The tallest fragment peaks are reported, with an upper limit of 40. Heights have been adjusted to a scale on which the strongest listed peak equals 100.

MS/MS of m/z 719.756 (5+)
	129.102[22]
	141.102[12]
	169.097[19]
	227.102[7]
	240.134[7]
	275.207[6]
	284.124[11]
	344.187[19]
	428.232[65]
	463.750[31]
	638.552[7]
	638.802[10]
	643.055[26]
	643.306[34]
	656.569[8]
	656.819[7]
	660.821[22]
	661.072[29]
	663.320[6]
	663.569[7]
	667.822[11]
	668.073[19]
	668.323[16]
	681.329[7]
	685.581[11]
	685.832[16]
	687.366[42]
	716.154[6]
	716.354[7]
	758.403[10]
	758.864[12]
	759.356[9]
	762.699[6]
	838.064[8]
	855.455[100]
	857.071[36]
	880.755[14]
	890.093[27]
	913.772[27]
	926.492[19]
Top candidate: ATEKENGDKSEAQKPSEKAEAGPEGVAPAPEGEKK isolated at M+1
Probability: 70%
Could also be: ATEKEN(deam)GDKSEAQKPSEKAEAGPEGVAPAPEGEKK (confidence 15%)
Source protein: Hypoxia up-regulated protein 1 (HYOU1, Q9Y4L1); Location: 652-686
Matched peaks for the first candidate:
y1-H2O: 129.102
AP-CO internal: 141.102
AP internal: 169.097
PE internal: 227.102
APA internal: 240.134
y2: 275.207
b3-H2O: 284.124
y6++: 344.187
y8++: 428.232
y9++: 463.750
y6: 687.366
prec-NH3^5: 716.154
prec-NH3^5 iso1: 716.354
y7: 758.403
b14++: 758.864
b22+++: 762.699
b24+++: 838.064
y8: 855.455
b25+++: 857.071
b26+++: 890.093
b27+++: 913.772
y9: 926.492

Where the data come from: Species: Homo sapiens. Experimental condition: method: strong cation exchange fractionation; extract: strong cation exchange peptide fraction; fraction: SCX fraction 4. Cleaved with trypsin. Precursors were fragmented using HCD.